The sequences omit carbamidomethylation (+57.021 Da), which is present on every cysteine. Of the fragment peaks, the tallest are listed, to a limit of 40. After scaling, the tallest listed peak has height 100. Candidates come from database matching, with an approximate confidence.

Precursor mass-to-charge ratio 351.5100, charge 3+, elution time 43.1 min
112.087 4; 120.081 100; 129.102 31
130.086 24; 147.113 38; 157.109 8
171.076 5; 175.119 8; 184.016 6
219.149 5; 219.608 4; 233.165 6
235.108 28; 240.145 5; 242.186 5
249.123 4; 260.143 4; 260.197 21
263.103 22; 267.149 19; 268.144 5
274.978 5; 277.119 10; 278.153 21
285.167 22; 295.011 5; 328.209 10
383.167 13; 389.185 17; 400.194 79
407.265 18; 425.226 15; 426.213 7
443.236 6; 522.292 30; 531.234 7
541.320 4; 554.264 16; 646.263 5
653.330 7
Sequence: RQN[Deamidated]MDFLK
Posterior probability: 0.98
PTMs: deamidation on N3 | Chemical formula: C45H73N13O14S | Calculated mass: 1051.5121 Da | Backbone bonds with an ion: 6 of 7 | Taxon: Homo sapiens | Order not fixed by the main ion series: R1-Q2
Ion assignments:
112.087: immonium R-NH3
120.081: immonium F
129.102: y(1)-H2O
130.086: y(1)-NH3
147.113: y(1)
235.108: DF-CO internal
242.186: y(2)-H2O
260.197: y(2)
263.103: DF internal
285.167: b(2)
383.167: b(3)-NH3
400.194: b(3)
407.265: y(3)
522.292: y(4)
531.234: b(4)
646.263: b(5)
653.330: y(5)

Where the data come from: The sample analysed here came from Homo sapiens. The proteins were cleaved with trypsin. These are HCD spectra.